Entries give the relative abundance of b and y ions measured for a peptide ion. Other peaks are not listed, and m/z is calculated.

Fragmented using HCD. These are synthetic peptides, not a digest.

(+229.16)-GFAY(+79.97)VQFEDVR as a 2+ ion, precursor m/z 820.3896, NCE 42
175.119	33	y1+
274.187	100	y2+
287.192	15	b1+
389.214	6	y3+
434.260	15	b2+
505.297	22	b3+
518.257	2	y4+
665.325	2	y5+
748.327	19	b4+
793.384	2	y6+
847.395	6	b5+
892.452	1	y7+
975.454	5	b6+
1366.592	1	b9+

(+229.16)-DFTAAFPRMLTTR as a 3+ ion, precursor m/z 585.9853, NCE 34
175.119	75	y1+
276.167	4	y2+
345.197	30	b1+
377.214	9	y3+
437.750	20	y7++
490.298	15	y4+
492.266	11	b2+
511.284	10	y8++
546.803	4	y9++
568.309	28	b8++
582.321	11	y10++
593.313	21	b3+
621.339	30	y5+
632.845	12	y11++
633.829	9	b9++
664.350	63	b4+
690.371	17	b10++
706.379	70	y12++
735.387	100	b5+
740.895	23	b11++
791.418	53	b12++
882.456	25	b6+

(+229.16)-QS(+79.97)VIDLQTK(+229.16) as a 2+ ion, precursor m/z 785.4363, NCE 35
358.229	98	b1+
376.276	85	y1+
477.323	60	y2+
525.227	10	b2+
605.382	40	y3+
718.466	100	y4+
833.493	44	y5+
852.407	17	b5+
946.577	41	y6+
965.491	6	b6+
1045.646	31	y7+

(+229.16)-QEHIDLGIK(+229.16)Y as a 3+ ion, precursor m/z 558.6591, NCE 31
182.081	1	y1+
312.669	36	b3++
358.229	2	b1+
369.211	9	b4++
426.724	100	b5++
483.266	12	b6++
487.271	17	b2+
511.777	39	b7++
539.339	40	y2+
568.319	3	b8++
624.330	47	b3+
652.423	16	y3+
658.874	3	y9++
709.445	51	y4+
737.414	2	b4+
822.529	24	y5+
852.441	6	b5+
937.556	37	y6+
1022.547	4	b7+
1050.640	5	y7+

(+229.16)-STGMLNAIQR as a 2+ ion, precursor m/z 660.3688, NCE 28
175.119	100	y1+
303.178	8	y2+
317.202	44	b1+
416.262	7	y3+
418.250	21	b2+
475.271	8	b3+
487.299	7	y4+
601.342	15	y5+
606.312	36	b4+
714.426	15	y6+
719.396	27	b5+
833.439	31	b6+
845.466	6	y7+
904.476	57	b7+
1003.535	21	y9+
1017.560	40	b8+
1145.619	35	b9+

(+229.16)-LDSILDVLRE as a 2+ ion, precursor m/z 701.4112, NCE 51
148.060	3	y1+
304.162	22	y2+
343.254	29	b1+
417.246	9	y3+
458.281	100	b2+
516.314	49	y4+
545.313	99	b3+
658.397	53	b4+
771.481	13	b5+
857.509	2	y7+
886.508	54	b6+
944.541	7	y8+
1059.568	2	y9+

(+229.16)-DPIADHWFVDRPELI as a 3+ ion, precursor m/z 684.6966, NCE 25
132.102	5	y1+
245.186	5	y2+
345.197	18	b1+
439.732	98	b6++
471.281	13	y4+
532.772	100	b7++
555.334	3	b3+
587.816	7	y9++
606.306	44	b8++
627.382	13	y5+
655.840	22	b9++
656.346	49	y10++
713.354	19	b10++
713.859	15	y11++
741.398	39	b5+
742.409	29	y6+
791.404	13	b11++
841.478	32	y7+
854.446	16	y14++
878.457	21	b6+
904.452	5	b13++
960.994	7	b14++
988.546	57	y8+
1174.625	22	y9+

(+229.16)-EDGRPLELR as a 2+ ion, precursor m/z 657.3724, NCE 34
175.119	41	y1+
288.203	100	y2+
359.213	12	b1+
420.756	38	y7++
449.253	2	b6++
474.240	49	b2+
478.270	18	y8++
513.775	7	b7++
570.317	13	b8++
687.362	10	b4+
840.505	19	y7+
897.499	3	b6+
955.532	2	y8+
1026.542	33	b7+

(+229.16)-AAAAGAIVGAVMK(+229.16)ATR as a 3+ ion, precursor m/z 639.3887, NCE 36
175.119	32	y1+
276.167	5	y2+
301.207	26	b1+
347.204	7	y3+
352.734	2	y4++
372.244	20	b2+
418.255	5	y5++
443.282	21	b3+
467.789	7	y6++
503.307	6	y7++
514.319	15	b4+
531.818	17	y8++
571.340	36	b5+
581.352	23	y9++
637.894	10	y10++
642.377	100	b6+
673.413	4	y11++
701.924	11	y12++
704.462	5	y4+
737.442	10	y13++
755.461	35	b7+
772.961	10	y14++
785.481	5	b13++
808.479	15	y15++
821.000	4	b14++
835.502	11	y5+
854.530	6	b8+
871.524	8	b15++
911.551	3	b9+
934.571	6	y6+
982.588	3	b10+
1005.608	6	y7+
1062.629	27	y8+
1161.698	14	y9+
1274.782	3	y10+
1402.840	1	y12+

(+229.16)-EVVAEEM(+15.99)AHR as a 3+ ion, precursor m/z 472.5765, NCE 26
156.593	3	y2++
175.119	24	y1+
192.111	4	y3++
265.629	11	y4++
312.178	21	y2+
330.150	15	y5++
359.213	15	b1+
383.215	40	y3+
394.671	10	y6++
430.190	14	y7++
458.281	85	b2+
479.724	2	y8++
530.250	29	y4+
557.350	100	b3+
621.305	5	b9++
628.387	77	b4+
659.293	32	y5+
757.429	47	b5+
788.336	20	y6+
859.373	15	y7+
886.472	17	b6+
1033.507	2	b7+
1104.544	3	b8+

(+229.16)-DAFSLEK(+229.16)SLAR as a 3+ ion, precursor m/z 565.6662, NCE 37
175.119	100	y1+
246.156	8	y2+
345.197	49	b1+
359.240	6	y3+
402.269	40	y5++
416.234	30	b2+
446.272	13	y4+
466.790	6	y6++
523.332	9	y7++
563.303	41	b3+
566.848	19	y8++
625.363	52	b7++
640.382	23	y9++
650.335	50	b4+
668.879	77	b8++
675.901	86	y10++
725.421	48	b9++
760.940	65	b10++
763.419	19	b5+
803.530	4	y5+
892.461	20	b6+
932.573	5	y6+
1045.657	2	y7+
1132.689	7	y8+
1279.757	2	y9+
1336.751	1	b8+
1350.794	1	y10+

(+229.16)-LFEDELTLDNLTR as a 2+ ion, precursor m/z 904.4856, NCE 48
175.119	86	y1+
276.167	22	y2+
343.254	92	b1+
389.251	13	y3+
490.323	28	b2+
503.294	100	y4+
618.321	7	y5+
619.365	19	b3+
731.405	3	y6+
734.392	67	b4+
832.452	3	y7+
863.435	51	b5+
945.536	4	y8+
976.519	11	b6+
1074.579	7	y9+
1077.567	4	b7+
1189.606	2	y10+
1190.651	2	b8+
1305.678	1	b9+